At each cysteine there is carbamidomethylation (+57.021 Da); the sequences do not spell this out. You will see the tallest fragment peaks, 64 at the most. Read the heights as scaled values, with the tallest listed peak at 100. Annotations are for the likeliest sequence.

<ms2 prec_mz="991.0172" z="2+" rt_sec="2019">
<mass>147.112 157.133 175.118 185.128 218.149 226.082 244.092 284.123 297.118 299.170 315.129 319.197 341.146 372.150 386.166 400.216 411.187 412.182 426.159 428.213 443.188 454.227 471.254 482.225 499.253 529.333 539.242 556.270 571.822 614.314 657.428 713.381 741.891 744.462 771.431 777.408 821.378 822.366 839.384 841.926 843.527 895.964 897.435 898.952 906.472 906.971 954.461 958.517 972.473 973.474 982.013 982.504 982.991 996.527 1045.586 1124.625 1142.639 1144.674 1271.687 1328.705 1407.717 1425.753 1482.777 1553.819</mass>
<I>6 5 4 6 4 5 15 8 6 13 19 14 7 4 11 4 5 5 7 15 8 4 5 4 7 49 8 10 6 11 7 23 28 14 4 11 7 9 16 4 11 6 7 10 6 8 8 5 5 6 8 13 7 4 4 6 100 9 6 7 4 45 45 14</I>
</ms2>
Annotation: [(147.112, "y1"), (157.133, "a2"), (185.128, "b2"), (218.149, "y2"), (226.082, "int NE-H2O"), (244.092, "int NE"), (284.123, "int PGE"), (297.118, "int NEA-H2O"), (299.170, "b3"), (315.129, "int NEA"), (319.197, "y3"), (341.146, "int GPGE"), (372.150, "int NEAG"), (400.216, "a4"), (411.187, "b4-NH3"), (428.213, "b4"), (471.254, "a5"), (482.225, "b5-NH3"), (499.253, "b5"), (529.333, "y5"), (539.242, "b6-NH3"), (556.270, "b6"), (571.822, "y11++"), (614.314, "int PSDVSK"), (657.428, "y6"), (713.381, "y14++"), (741.891, "y15++"), (744.462, "y7"), (777.408, "y16++"), (821.378, "b9-H2O"), (822.366, "b9-NH3"), (839.384, "b9"), (841.926, "y17++"), (843.527, "y8"), (898.952, "y18++"), (982.013, "p-H2O++"), (982.504, "p-NH3++"), (1045.586, "y10"), (1124.625, "y11-H2O"), (1142.639, "y11"), (1271.687, "y12"), (1328.705, "y13"), (1425.753, "y14"), (1482.777, "y15"), (1553.819, "y16")]
Matches:
#1 AINEAGPGEPSDVSKPITAK	very strong, 99%
Modified residues: none; Molecular formula: C85H141N23O31; Theoretical neutral mass: 1980.0164 Da; Matched intensity: 84%; Neutral mass: 1980.020 Da

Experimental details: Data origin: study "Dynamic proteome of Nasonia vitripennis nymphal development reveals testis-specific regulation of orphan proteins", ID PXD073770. The sample was obtained from Nasonia vitripennis. Digestion of the proteins employed trypsin. The peptides were measured on Q Exactive HF.